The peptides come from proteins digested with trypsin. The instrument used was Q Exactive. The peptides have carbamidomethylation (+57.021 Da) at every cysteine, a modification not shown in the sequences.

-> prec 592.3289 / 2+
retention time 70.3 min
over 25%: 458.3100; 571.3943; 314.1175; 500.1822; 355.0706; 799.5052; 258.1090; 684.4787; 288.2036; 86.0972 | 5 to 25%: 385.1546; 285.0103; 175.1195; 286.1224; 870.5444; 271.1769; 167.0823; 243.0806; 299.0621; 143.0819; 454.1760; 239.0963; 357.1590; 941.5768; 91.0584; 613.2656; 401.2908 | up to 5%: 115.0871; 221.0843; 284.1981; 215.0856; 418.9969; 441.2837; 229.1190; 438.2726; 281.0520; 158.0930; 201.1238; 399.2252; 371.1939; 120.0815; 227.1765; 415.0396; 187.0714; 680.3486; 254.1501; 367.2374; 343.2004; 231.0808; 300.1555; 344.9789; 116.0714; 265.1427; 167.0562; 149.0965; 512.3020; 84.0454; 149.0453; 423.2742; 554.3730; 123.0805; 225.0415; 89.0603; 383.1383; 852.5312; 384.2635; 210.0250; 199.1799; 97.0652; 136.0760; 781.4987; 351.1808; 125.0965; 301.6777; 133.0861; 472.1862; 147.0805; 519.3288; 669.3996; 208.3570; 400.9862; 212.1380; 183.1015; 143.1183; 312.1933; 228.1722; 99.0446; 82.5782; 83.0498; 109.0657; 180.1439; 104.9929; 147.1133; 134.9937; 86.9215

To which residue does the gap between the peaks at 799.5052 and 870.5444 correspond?
That is a gap of 71.0392, so it matches alanine (A) (residue mass 71.0371).

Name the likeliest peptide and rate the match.
[Gln->pyro-Glu]-QMAADLIGILR, 0.99

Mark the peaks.
175.1195 = y1, 288.2036 = y2, 401.2908 = y3, 458.3100 = y4, 571.3943 = y5, 684.4787 = y6, 799.5052 = y7, 870.5444 = y8, 941.5768 = y9, 243.0806 = b2, 314.1175 = b3, 385.1546 = b4, 500.1822 = b5, 613.2656 = b6, 158.0930 = y1-NH3, 271.1769 = y2-NH3, 384.2635 = y3-NH3, 441.2837 = y4-NH3, 554.3730 = y5-NH3, 781.4987 = y7-H2O, 852.5312 = y8-H2O, 84.0454 = a1, 215.0856 = a2, 286.1224 = a3, 357.1590 = a4, 472.1862 = a5, 115.0871 = internal-AA-CO, 143.0819 = internal-AA, 187.0714 = internal-AD, 199.1799 = internal-LI-CO, 201.1238 = internal-DL-CO, 227.1765 = internal-LI, 229.1190 = internal-DL, 258.1090 = internal-AAD, 284.1981 = internal-LIG, 300.1555 = internal-ADL, 371.1939 = internal-AADL, 399.2252 = internal-DLIG, 86.0972 = imm. L/I

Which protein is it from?
Mitochondrial glycine transporter (FUG_LOCUS580656, A0A4E9ENW0, Gibberella zeae), residues 188 to 198.

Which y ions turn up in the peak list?
y1, y2, y3, y4, y5, y6, y7, y8 and y9.

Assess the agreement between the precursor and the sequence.
theoretical_mz=592.3288; error=+0.1 ppm.

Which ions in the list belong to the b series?
b2, b3, b4, b5 and b6.